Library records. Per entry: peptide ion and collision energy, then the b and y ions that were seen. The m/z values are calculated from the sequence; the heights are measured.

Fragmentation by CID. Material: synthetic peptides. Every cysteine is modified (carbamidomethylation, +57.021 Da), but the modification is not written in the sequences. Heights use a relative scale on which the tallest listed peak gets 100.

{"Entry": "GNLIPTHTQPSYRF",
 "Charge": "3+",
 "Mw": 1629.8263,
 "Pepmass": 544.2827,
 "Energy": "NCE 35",
 "msms": [[166.086, 1, "y1"], [172.072, 5, "b2"], [285.156, 24, "b3"], [322.187, 1, "y2"], [335.171, 6, "y5^2+"], [367.203, 1, "b7^2+"], [398.240, 27, "b4"], [399.201, 5, "y6^2+"], [449.725, 1, "y7^2+"], [481.756, 13, "b9^2+"], [485.251, 2, "y3"], [495.293, 2, "b5"], [518.254, 5, "y8^2+"], [530.283, 2, "b10^2+"], [568.778, 1, "y9^2+"], [572.283, 1, "y4"], [596.340, 1, "b6"], [617.304, 100, "y10^2+"], [655.330, 1, "b12^2+"], [669.336, 12, "y5"], [673.846, 78, "y11^2+"], [730.388, 32, "y12^2+"], [733.381, 3, "b13^2+"], [733.399, 3, "b7"], [787.410, 1, "y13^2+"], [797.394, 1, "y6"], [834.447, 1, "b8"], [898.442, 1, "y7"], [962.505, 2, "b9"]]}

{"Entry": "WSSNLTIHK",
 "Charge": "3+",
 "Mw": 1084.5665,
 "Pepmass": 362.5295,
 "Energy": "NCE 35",
 "msms": [[147.113, 12, "y1"], [199.132, 5, "y3^2+"], [249.655, 18, "y4^2+"], [274.119, 5, "b2"], [284.172, 7, "y2"], [306.197, 8, "y5^2+"], [363.219, 1, "y6^2+"], [397.256, 35, "y3"], [406.735, 30, "y7^2+"], [450.251, 100, "y8^2+"], [470.238, 29, "b8^2+"], [475.194, 6, "b4"], [498.303, 44, "y4"], [588.278, 5, "b5"], [611.388, 2, "y5"], [689.325, 1, "b6"], [725.430, 1, "y6"], [812.462, 1, "y7"]]}

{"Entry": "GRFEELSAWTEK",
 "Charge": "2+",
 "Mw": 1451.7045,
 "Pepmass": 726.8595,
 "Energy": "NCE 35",
 "msms": [[214.130, 6, "b2"], [276.155, 32, "y2"], [361.179, 3, "y6^2+"], [361.198, 3, "b3"], [377.203, 84, "y3"], [410.203, 4, "b7^2+"], [445.722, 3, "b8^2+"], [482.243, 4, "y8^2+"], [490.241, 53, "b4"], [538.762, 2, "b9^2+"], [563.282, 56, "y4"], [619.283, 77, "b5"], [620.298, 88, "y10^2+"], [634.320, 47, "y5"], [653.807, 35, "b11^2+"], [698.349, 10, "y11^2+"], [721.352, 29, "y6"], [732.367, 12, "b6"], [819.400, 34, "b7"], [834.436, 47, "y7"], [890.437, 100, "b8"], [963.478, 29, "y8"], [1076.516, 80, "b9"], [1092.521, 8, "y9"], [1177.564, 35, "b10"], [1239.589, 10, "y10"], [1306.606, 26, "b11"]]}

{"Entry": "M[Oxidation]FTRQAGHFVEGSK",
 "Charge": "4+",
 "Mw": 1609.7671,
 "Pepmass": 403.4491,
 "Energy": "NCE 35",
 "msms": [[117.576, 1, "y2^2+"], [146.087, 1, "y3^2+"], [147.113, 8, "y1"], [210.608, 3, "y4^2+"], [234.145, 2, "y2"], [260.142, 5, "y5^2+"], [268.473, 6, "y7^3+"], [276.634, 14, "b4^2+"], [287.480, 5, "y8^3+"], [291.166, 22, "y3"], [295.111, 20, "b2"], [311.159, 6, "y9^3+"], [315.817, 5, "b8^3+"], [333.676, 34, "y6^2+"], [364.840, 26, "b9^3+"], [376.181, 77, "b6^2+"], [396.159, 29, "b3"], [397.862, 42, "b10^3+"], [420.209, 45, "y4"], [430.717, 30, "y8^2+"], [439.562, 1, "y12^3+"], [466.235, 50, "y9^2+"], [473.222, 49, "b8^2+"], [488.585, 100, "y13^3+"], [488.894, 100, "b13^3+"], [519.277, 32, "y5"], [530.265, 36, "y10^2+"], [546.756, 13, "b9^2+"], [552.260, 2, "b4"], [596.290, 3, "b10^2+"], [608.315, 1, "y11^2+"], [658.839, 1, "y12^2+"], [660.811, 5, "b11^2+"], [666.346, 9, "y6"], [680.318, 1, "b5"], [689.322, 5, "b12^2+"], [732.373, 1, "y13^2+"], [751.356, 1, "b6"], [803.405, 1, "y7"], [808.377, 1, "b7"], [860.426, 1, "y8"]]}

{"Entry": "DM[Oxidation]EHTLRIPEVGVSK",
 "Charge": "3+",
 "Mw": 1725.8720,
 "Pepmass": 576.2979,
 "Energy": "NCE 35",
 "msms": [[167.110, 1, "y3^2+"], [234.145, 4, "y2"], [245.155, 1, "y5^2+"], [263.070, 3, "b2"], [265.089, 1, "b4^2+"], [333.213, 1, "y3"], [358.203, 4, "y7^2+"], [372.155, 1, "b6^2+"], [390.235, 2, "y4"], [392.112, 3, "b3"], [450.206, 12, "b7^2+"], [489.303, 9, "y5"], [492.795, 11, "y9^2+"], [506.748, 13, "b8^2+"], [529.171, 5, "b4"], [549.338, 31, "y10^2+"], [555.274, 100, "b9^2+"], [599.861, 16, "y11^2+"], [618.346, 3, "y6"], [619.795, 5, "b10^2+"], [630.219, 3, "b5"], [668.391, 22, "y12^2+"], [669.330, 5, "b11^2+"], [697.840, 17, "b12^2+"], [715.398, 18, "y7"], [732.912, 36, "y13^2+"], [743.303, 2, "b6"], [747.375, 11, "b13^2+"], [790.891, 13, "b14^2+"], [806.430, 2, "y14^2+"], [828.483, 3, "y8"], [899.404, 1, "b7"], [984.584, 1, "y9"], [1012.488, 2, "b8"], [1097.668, 1, "y10"], [1109.541, 1, "b9"], [1198.715, 1, "y11"], [1238.583, 1, "b10"], [1337.652, 1, "b11"], [1394.673, 1, "b12"], [1493.742, 1, "b13"]]}

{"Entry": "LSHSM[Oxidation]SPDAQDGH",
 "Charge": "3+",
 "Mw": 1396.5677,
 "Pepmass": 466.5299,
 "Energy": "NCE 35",
 "msms": [[156.077, 4, "y1"], [201.123, 1, "b2"], [213.098, 18, "y2"], [213.111, 18, "b4^2+"], [228.596, 3, "y4^2+"], [264.114, 10, "y5^2+"], [286.628, 3, "b5^2+"], [321.628, 12, "y6^2+"], [328.125, 25, "y3"], [330.145, 15, "b6^2+"], [338.182, 6, "b3"], [370.154, 100, "y7^2+"], [378.671, 7, "b7^2+"], [413.670, 24, "y8^2+"], [425.214, 2, "b4"], [436.184, 67, "b8^2+"], [456.184, 32, "y4"], [471.703, 4, "b9^2+"], [487.188, 1, "y9^2+"], [527.221, 51, "y5"], [530.704, 3, "y10^2+"], [535.732, 13, "b10^2+"], [572.250, 12, "b5"], [593.246, 21, "b11^2+"], [599.233, 4, "y11^2+"], [621.756, 2, "b12^2+"], [642.248, 37, "y6"], [659.282, 52, "b6"], [739.301, 23, "y7"], [756.334, 1, "b7"], [826.333, 2, "y8"], [871.361, 7, "b8"], [942.399, 3, "b9"], [973.368, 1, "y9"]]}

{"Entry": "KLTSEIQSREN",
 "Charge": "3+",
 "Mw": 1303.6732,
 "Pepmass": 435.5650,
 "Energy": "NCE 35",
 "msms": [[133.061, 5, "y1"], [172.121, 1, "b3^2+"], [242.186, 7, "b2"], [253.122, 7, "y4^2+"], [262.103, 5, "y2"], [280.158, 4, "b5^2+"], [317.151, 53, "y5^2+"], [336.700, 32, "b6^2+"], [343.234, 9, "b3"], [373.693, 14, "y6^2+"], [400.729, 91, "b7^2+"], [418.204, 47, "y3"], [438.215, 1, "y7^2+"], [444.245, 9, "b8^2+"], [481.731, 4, "y8^2+"], [505.237, 100, "y4"], [522.296, 23, "b9^2+"], [532.254, 15, "y9^2+"], [559.309, 96, "b5"], [586.817, 54, "b10^2+"], [588.796, 16, "y10^2+"], [633.295, 58, "y5"], [672.393, 49, "b6"], [746.379, 1, "y6"], [800.451, 3, "b7"], [1043.584, 1, "b9"], [1063.501, 1, "y9"]]}

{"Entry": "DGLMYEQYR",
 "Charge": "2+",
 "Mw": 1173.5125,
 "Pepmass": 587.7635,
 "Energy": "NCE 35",
 "msms": [[173.056, 1, "b2"], [175.119, 1, "y1"], [286.140, 52, "b3"], [298.145, 1, "y4^2+"], [338.182, 13, "y2"], [379.677, 1, "y5^2+"], [417.180, 23, "b4"], [445.197, 10, "y6^2+"], [466.241, 14, "y3"], [501.739, 12, "y7^2+"], [530.250, 1, "y8^2+"], [580.244, 11, "b5"], [595.283, 31, "y4"], [709.286, 8, "b6"], [758.347, 100, "y5"], [837.345, 7, "b7"], [889.387, 74, "y6"], [1000.408, 6, "b8"], [1002.471, 1, "y7"]]}

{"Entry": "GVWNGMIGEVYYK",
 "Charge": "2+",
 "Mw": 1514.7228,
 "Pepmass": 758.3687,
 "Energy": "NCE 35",
 "msms": [[310.176, 13, "y2"], [343.176, 4, "b3"], [436.232, 1, "y7^2+"], [457.219, 7, "b4"], [473.239, 35, "y3"], [514.241, 5, "b5"], [530.263, 1, "y9^2+"], [572.308, 31, "y4"], [587.284, 1, "y10^2+"], [645.281, 52, "b6"], [680.324, 100, "y11^2+"], [701.350, 16, "y5"], [758.365, 1, "b7"], [758.372, 1, "y6"], [815.387, 5, "b8"], [871.456, 57, "y7"], [944.429, 11, "b9"], [1002.496, 16, "y8"], [1043.498, 22, "b10"], [1059.518, 38, "y9"], [1173.561, 26, "y10"], [1206.561, 13, "b11"], [1359.640, 4, "y11"], [1369.625, 11, "b12"]]}

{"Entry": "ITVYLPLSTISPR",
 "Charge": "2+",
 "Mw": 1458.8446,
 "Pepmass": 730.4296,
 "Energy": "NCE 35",
 "msms": [[215.139, 1, "b2"], [272.172, 3, "y2"], [314.207, 1, "b3"], [359.204, 8, "y3"], [387.229, 1, "y7^2+"], [435.756, 1, "y8^2+"], [472.288, 2, "y4"], [477.271, 12, "b4"], [492.298, 1, "y9^2+"], [573.336, 13, "y5"], [590.355, 20, "b5"], [623.364, 6, "y11^2+"], [660.367, 5, "y6"], [673.888, 1, "y12^2+"], [687.408, 1, "b6"], [773.452, 1, "y7"], [800.492, 2, "b7"], [870.504, 100, "y8"], [887.524, 2, "b8"], [983.588, 13, "y9"], [988.571, 1, "b9"], [1101.655, 2, "b10"], [1146.652, 11, "y10"], [1188.688, 3, "b11"], [1245.720, 3, "y11"], [1285.740, 1, "b12"], [1346.768, 1, "y12"]]}

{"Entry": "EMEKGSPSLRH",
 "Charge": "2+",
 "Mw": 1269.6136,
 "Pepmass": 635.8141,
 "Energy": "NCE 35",
 "msms": [[261.090, 1, "b2"], [288.128, 1, "b5^2+"], [312.178, 4, "y2"], [377.204, 1, "y7^2+"], [390.133, 6, "b3"], [425.262, 2, "y3"], [441.251, 27, "y8^2+"], [505.773, 17, "y9^2+"], [512.294, 3, "y4"], [518.228, 3, "b4"], [558.279, 92, "b10^2+"], [571.293, 30, "y10^2+"], [575.249, 5, "b5"], [609.347, 65, "y5"], [662.281, 10, "b6"], [696.379, 22, "y6"], [753.400, 100, "y7"], [846.366, 1, "b8"], [881.495, 10, "y8"], [959.450, 4, "b9"], [1010.538, 5, "y9"], [1115.551, 16, "b10"]]}